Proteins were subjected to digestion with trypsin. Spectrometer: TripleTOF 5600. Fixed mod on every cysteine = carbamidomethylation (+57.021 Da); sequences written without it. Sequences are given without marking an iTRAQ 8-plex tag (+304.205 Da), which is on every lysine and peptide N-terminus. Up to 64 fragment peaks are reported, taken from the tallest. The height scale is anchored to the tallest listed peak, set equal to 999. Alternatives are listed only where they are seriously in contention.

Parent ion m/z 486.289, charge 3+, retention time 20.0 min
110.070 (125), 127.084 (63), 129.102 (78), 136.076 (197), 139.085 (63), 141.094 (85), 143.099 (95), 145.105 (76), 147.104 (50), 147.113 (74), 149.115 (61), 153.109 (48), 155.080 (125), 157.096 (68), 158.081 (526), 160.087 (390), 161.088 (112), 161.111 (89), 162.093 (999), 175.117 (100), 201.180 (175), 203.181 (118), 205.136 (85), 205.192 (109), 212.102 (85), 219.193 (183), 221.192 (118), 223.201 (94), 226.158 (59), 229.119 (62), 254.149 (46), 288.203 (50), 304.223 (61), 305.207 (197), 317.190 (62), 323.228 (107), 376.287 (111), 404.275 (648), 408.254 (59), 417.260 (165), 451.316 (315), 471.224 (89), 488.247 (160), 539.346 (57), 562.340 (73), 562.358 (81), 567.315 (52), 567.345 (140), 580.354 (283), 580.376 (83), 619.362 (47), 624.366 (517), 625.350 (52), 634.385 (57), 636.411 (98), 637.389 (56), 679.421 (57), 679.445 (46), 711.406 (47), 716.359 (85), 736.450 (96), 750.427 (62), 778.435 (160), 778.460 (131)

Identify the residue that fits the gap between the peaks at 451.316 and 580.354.
Gap 129.038: glutamate (E), residue mass 129.043.

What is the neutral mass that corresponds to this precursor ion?
Using (m/z − 1.00728) × 3, the mass is 1455.845 Da.

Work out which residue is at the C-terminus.
Lysine, i.e. K.

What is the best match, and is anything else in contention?
VYGPGVEK
Conf.: 0.99

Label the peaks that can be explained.
Y immonium (136.076); int GPG (212.102); y1 2+ (226.158); int PGV (254.149); a1 (376.287); b1 (404.275); y5-H2O 2+ (408.254); y5 2+ (417.260); y1 (451.316); a2 (539.346); y2-H2O (562.358); b2 (567.345); y2 (580.354); b3 (624.366); y3 (679.421); y4 (736.450); b5 (778.435)

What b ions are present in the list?
b1, b2, b3 and b5.

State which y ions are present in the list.
y1, y2, y3, y4 and y5.

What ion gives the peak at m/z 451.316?
m/z 451.316: y1, the last residue (K), charge 1+.

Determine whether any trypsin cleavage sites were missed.
Count: 0.